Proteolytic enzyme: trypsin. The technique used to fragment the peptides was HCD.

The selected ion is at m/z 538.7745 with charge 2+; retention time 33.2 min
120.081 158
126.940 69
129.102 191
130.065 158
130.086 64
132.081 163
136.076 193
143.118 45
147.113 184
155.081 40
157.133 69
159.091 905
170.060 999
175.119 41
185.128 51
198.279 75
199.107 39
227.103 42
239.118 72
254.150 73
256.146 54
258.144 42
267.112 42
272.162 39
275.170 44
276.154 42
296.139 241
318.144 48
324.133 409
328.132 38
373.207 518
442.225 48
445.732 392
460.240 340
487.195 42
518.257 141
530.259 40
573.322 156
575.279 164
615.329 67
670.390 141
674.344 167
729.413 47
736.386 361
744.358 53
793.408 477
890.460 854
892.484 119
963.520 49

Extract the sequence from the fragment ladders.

With a charge of 2+, the precursor at m/z 538.7745 amounts to 1075.534 Da as a neutral molecule.

The y series goes from the C-terminus, and its starting value is water plus a proton (19.018):
y1 147.113: +128.095 = K
y2 276.154: +129.041 = E
y3 373.207: +97.053 = P
y4 460.240: +87.033 = S
y5 573.322: +113.082 = L/I
y6 736.386: +163.064 = Y
y7 793.408: +57.022 = G
y8 890.460: +97.052 = P
Beyond the last y ion, up to the whole peptide (MH+): 186.08 = W

Peptide matched to the spectrum: WPGYLSPEK, computed mass 1075.534 Da. Caveat: nothing in these steps tells L from I.

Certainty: 0.99
Ions assigned:
mz,ion
147.113,y1
276.154,y2
373.207,y3
460.240,y4
573.322,y5
736.386,y6
793.408,y7
890.460,y8
445.732,y8 2+
129.102,y1-H2O
130.086,y1-NH3
258.144,y2-H2O
442.225,y4-H2O
256.146,a2
530.259,precursor-NH3 2+
155.081,int. PG
199.107,int. PE-CO
227.103,int. PE
318.144,int. PGY
518.257,int. PGYLS
136.076,imm. Y
159.091,imm. W